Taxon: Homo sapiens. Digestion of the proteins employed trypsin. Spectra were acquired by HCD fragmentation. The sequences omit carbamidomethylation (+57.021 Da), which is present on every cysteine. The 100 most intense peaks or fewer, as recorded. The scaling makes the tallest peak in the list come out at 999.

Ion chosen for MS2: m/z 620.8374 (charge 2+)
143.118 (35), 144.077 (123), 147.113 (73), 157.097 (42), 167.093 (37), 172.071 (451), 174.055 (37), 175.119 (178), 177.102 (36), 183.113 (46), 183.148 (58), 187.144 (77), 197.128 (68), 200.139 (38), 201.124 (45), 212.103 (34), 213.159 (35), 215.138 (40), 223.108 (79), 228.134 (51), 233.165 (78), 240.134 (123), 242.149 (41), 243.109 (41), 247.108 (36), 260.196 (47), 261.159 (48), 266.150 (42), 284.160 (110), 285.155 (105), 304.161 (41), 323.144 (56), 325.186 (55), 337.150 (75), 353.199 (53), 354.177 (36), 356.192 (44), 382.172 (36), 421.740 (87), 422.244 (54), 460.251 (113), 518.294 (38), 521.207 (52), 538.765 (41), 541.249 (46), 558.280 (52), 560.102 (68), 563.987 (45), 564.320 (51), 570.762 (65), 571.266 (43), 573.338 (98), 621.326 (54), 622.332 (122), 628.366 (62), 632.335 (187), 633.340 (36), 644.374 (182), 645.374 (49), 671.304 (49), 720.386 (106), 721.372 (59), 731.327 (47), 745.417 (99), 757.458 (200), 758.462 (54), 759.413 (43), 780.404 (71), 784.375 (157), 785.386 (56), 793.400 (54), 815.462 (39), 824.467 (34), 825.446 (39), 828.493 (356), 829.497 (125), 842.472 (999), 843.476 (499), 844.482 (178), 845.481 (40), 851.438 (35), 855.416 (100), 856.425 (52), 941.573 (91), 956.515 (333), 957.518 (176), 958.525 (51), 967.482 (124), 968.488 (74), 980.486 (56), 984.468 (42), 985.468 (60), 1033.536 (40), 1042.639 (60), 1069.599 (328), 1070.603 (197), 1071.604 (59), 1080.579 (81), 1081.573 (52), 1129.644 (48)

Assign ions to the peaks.
- 144.077: a1
- 172.071: b1
- 175.119: y1
- 285.155: b2
- 304.161: y2
- 325.186: int(LNP)
- 382.172: b3-NH3
- 421.740: y7++
- 422.244: y7++ 13C
- 518.294: y4
- 632.335: y5
- 633.340: y5 13C
- 745.417: y6
- 824.467: y7-H2O
- 825.446: y7-NH3
- 842.472: y7
- 843.476: y7 13C
- 844.482: y7 13C2
- 845.481: y7 13C3
- 956.515: y8
- 957.518: y8 13C
- 958.525: y8 13C2
- 1069.599: y9
- 1070.603: y9 13C
- 1071.604: y9 13C2

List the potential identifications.
[Carbamyl]-QLNPINLTER [0.99]

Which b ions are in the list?
b1 and b2.

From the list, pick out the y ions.
y1, y2, y4, y5, y6, y7, y8 and y9.

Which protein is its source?
RNA 3'-terminal phosphate cyclase (RTCA, O00442), residues 177 to 186.